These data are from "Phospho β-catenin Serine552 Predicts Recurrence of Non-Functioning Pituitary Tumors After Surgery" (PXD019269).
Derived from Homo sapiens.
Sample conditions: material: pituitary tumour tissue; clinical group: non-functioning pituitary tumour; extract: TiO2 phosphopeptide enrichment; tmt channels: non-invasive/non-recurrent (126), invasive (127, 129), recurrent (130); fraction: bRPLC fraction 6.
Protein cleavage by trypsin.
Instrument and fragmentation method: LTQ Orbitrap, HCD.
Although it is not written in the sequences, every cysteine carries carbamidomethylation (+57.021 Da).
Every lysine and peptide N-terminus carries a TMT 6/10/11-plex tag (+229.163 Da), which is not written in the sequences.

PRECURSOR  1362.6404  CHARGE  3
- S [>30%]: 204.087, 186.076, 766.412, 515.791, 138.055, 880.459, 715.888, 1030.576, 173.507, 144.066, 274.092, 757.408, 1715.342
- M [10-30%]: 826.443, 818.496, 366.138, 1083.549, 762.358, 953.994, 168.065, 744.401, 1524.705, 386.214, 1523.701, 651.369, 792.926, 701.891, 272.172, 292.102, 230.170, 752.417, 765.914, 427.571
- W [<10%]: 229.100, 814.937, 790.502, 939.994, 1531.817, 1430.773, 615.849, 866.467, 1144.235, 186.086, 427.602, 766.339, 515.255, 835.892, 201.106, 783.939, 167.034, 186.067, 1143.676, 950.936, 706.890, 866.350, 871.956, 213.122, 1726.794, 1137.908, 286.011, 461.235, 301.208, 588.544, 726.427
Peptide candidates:
* ACKPDLSAETPMFPGNGDEQPLTENPR plus O-linked sugar of composition HexNAc1Hex1NeuAc1 (+656.228 Da), site not determined: 90%
Precursor neutral mass: 4084.899 Da
Identified fragments:
  272.172 y2+ +PR
  386.214 y3+ +N
  515.255 y4+ +E
  826.443 y7+ +PLT
  1083.549 y9+ +EQ
  1523.701 y14+
  762.358 y14++
  835.892 y15++ +F
  301.208 b1+ +A
  461.235 b2+ +C
  818.496 b3+ +K
  1030.576 b5+ +PD
  515.791 b5++
  615.849 b7++ +LS
  651.369 b8++ +A
  1430.773 b9+ +E
  715.888 b9++
  1531.817 b10+ +T
  766.412 b10++
  814.937 b11++ +P
  880.459 b12++ +M
  953.994 b13++ +F
  706.890 b9-H2O++
  757.408 b10-H2O++
  790.502 a3+
  138.055 HexNAc fragment oxonium
  144.066 HexNAc fragment oxonium
  168.065 HexNAc-2H2O oxonium
  186.076 HexNAc-H2O oxonium
  204.087 HexNAc oxonium
  274.092 NeuAc-H2O oxonium
  292.102 NeuAc oxonium
  366.138 HexHexNAc oxonium
  1715.342 Y0++
  201.106 internal-PM-CO
  229.100 internal-PM
  230.170 cleaved tag
  1524.705 y14+ 13C